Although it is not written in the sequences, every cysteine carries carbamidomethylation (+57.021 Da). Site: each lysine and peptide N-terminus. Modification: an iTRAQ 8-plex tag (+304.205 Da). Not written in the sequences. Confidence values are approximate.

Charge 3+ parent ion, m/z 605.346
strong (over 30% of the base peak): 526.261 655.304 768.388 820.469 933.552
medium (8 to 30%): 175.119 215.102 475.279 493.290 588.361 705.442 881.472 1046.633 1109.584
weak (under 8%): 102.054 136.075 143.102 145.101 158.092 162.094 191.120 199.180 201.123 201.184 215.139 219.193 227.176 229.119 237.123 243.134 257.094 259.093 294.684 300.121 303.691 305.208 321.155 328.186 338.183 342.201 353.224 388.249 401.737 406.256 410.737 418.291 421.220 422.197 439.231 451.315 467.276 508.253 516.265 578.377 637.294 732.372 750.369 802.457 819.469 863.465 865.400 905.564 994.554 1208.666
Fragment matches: 175.119 y1 +R | 338.183 y2 +Y | 439.231 y3 +T | 526.261 y4 +S | 655.304 y5 +E | 768.388 y6 +L | 881.472 y7 +L | 994.554 y8 +L | 1109.584 y9 +D | 1208.666 y10 +V | 406.256 b1 +T | 493.290 b2 +S | 705.442 b4 +LV | 820.469 b5 +D | 933.552 b6 +L | 1046.633 b7 +L | 158.092 y1-NH3 | 321.155 y2-NH3 | 421.220 y3-H2O | 422.197 y3-NH3 | 508.253 y4-H2O | 637.294 y5-H2O | 750.369 y6-H2O | 863.465 y7-H2O | 475.279 b2-H2O | 588.361 b3-H2O | 802.457 b5-H2O | 578.377 a3 | 905.564 a6 | 199.180 LL-CO internal | 201.123 SL internal | 215.102 VD internal | 215.139 LE-CO internal | 227.176 LL internal | 229.119 DL internal | 243.134 LE internal | 328.186 LVD internal | 342.201 DLL internal | 102.054 E immonium | 136.075 Y immonium
Best match: TSLVDLLLESTYR
Posterior probability: 99%
Mods: only the fixed ones | Formula: C74[13C]7H136N19[15N]O26 | Calculated monoisotopic mass: 1813.0140 Da | Bonds covered: 12 of 12 | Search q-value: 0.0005 | Protein match: 116 kDa U5 small nuclear ribonucleoprotein component (PHATRDRAFT_45319, B7FX99) | Residues: 152-164 | Observed mass: 1813.016 Da | Order not shown by the fragments: none

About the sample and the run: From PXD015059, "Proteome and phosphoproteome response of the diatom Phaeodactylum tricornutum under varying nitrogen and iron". Organism: Phaeodactylum tricornutum. The sample: material: cells. Protease: trypsin. Spectra from LTQ Orbitrap Velos.